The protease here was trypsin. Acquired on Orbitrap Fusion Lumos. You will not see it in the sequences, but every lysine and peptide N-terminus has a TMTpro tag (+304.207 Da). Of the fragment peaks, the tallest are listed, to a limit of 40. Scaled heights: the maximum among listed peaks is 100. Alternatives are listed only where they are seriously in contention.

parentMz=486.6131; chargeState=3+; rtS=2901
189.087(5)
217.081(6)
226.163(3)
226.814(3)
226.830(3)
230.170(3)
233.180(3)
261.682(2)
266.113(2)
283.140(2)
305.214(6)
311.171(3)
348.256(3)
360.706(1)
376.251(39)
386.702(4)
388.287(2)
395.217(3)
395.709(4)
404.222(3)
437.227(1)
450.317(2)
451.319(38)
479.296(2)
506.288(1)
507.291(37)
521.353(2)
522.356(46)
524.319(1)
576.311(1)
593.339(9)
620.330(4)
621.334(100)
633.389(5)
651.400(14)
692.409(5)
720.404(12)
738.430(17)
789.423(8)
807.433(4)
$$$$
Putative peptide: AMNVSEAK
Match confidence: confident, 99%
Chemical formula: C50[13C]14H110N12[15N]4O19S
Monoisotopic mass: 1456.8205 Da
Precursor error: -2.1 ppm
Share of listed intensity explained: 88%
Residues the ladder does not order: none
Marked peaks:
451.319 → y1
226.163 → y1^2
522.356 → y2
261.682 → y2^2
651.400 → y3
738.430 → y4
376.251 → b1
507.291 → b2
621.334 → b3
720.404 → b4
807.433 → b5
633.389 → y3-18
789.423 → b5-18
348.256 → a1
479.296 → a2
593.339 → a3
692.409 → a4
189.087 → internal SE-28
217.081 → internal SE
305.214 → cleaved tag